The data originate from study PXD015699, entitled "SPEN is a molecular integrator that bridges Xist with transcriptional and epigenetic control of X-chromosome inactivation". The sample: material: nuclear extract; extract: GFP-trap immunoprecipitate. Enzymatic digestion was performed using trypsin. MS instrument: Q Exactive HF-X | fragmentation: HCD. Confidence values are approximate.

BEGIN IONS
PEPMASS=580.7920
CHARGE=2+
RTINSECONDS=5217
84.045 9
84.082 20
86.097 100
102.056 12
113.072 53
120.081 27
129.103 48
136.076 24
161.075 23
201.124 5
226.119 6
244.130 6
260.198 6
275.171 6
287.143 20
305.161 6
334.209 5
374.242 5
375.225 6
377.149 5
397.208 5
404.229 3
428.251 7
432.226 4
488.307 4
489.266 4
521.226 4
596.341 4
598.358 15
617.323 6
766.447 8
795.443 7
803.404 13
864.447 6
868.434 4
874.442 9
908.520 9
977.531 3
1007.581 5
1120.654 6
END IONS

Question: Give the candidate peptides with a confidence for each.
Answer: (ac)-MLAWQDVGAK
Estimated probability: 99%

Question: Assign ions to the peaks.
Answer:
84.045,Imm-Q-NH3
84.082,Imm-K-NH3
86.097,Imm-L/I
129.103,y1-H2O
201.124,y2-NH3
275.171,y3
287.143,b2
374.242,y4
489.266,y5
617.323,y6
803.404,y7
874.442,y8
Probable second peptide in the scan: GLKEGIPALDNFLDKL, 3+, precursor 581.66. Ions: y2 260.198, y3 375.225, b4 428.251, y4 488.307, b6 598.358, b8 766.447, y7 864.447, y8 977.531